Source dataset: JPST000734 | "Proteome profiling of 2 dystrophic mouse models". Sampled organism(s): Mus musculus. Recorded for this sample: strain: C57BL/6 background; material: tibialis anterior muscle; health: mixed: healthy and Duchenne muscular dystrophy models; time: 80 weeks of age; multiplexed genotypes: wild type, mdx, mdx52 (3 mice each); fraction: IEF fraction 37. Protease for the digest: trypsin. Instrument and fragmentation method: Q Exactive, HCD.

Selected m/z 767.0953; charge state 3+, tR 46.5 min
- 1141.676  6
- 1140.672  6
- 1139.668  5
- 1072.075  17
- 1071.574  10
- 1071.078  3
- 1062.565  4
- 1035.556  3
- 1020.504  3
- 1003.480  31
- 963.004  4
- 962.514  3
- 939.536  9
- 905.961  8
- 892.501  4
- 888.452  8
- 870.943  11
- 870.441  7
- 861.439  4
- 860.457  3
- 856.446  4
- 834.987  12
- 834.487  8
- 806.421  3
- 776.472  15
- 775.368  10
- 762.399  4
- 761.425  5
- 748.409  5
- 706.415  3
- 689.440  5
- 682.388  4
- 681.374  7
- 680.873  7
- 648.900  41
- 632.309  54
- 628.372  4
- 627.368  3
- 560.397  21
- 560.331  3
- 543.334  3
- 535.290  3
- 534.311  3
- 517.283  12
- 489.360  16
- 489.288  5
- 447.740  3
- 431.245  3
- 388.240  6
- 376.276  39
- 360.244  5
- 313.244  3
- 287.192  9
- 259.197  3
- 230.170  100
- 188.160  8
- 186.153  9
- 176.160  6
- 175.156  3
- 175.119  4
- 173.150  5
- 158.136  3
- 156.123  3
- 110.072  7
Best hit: (tmt)-GTEDE(me)LDK(tmt)YSEALK(tmt), good
Formula: C93[13C]12H170N19[15N]3O34 | Calculated monoisotopic mass: 2298.2563 Da | Precursor mass error: +3.4 ppm
Fragment assignments:
- 1141.676  6 (unknown)
- 1140.672  6 (unknown)
- 1139.668  5 (unknown)
- 1072.075  17 (unknown)
- 1071.574  10 (unknown)
- 1071.078  3 (unknown)
- 1062.565  4 (unknown)
- 1035.556  3 (unknown)
- 1020.504  3 (unknown)
- 1003.480  31 (b7)
- 963.004  4 (unknown)
- 962.514  3 (unknown)
- 939.536  9 (y6)
- 905.961  8 (b12++)
- 892.501  4 (unknown)
- 888.452  8 (b6)
- 870.943  11 (b11++ iso1)
- 870.441  7 (b11++)
- 861.439  4 (b11-H2O++)
- 860.457  3 (a6)
- 856.446  4 (unknown)
- 834.987  12 (y10++ iso1)
- 834.487  8 (y10++)
- 806.421  3 (unknown)
- 776.472  15 (y5)
- 775.368  10 (b5)
- 762.399  4 (b9++)
- 761.425  5 (prec-NH3+++)
- 748.409  5 (unknown)
- 706.415  3 (y8++)
- 689.440  5 (y4)
- 682.388  4 (unknown)
- 681.374  7 (b8++ iso1)
- 680.873  7 (b8++)
- 648.900  41 (y7++)
- 632.309  54 (b4)
- 628.372  4 (unknown)
- 627.368  3 (unknown)
- 560.397  21 (y3)
- 560.331  3 (unknown)
- 543.334  3 (unknown)
- 535.290  3 (unknown)
- 534.311  3 (unknown)
- 517.283  12 (b3)
- 489.360  16 (y2)
- 489.288  5 (a3)
- 447.740  3 (unknown)
- 431.245  3 (unknown)
- 388.240  6 (b2)
- 376.276  39 (y1)
- 360.244  5 (a2)
- 313.244  3 (unknown)
- 287.192  9 (b1)
- 259.197  3 (a1)
- 230.170  100 (intact tag)
- 188.160  8 (unknown)
- 186.153  9 (unknown)
- 176.160  6 (unknown)
- 175.156  3 (unknown)
- 175.119  4 (unknown)
- 173.150  5 (unknown)
- 158.136  3 (unknown)
- 156.123  3 (unknown)
- 110.072  7 (unknown)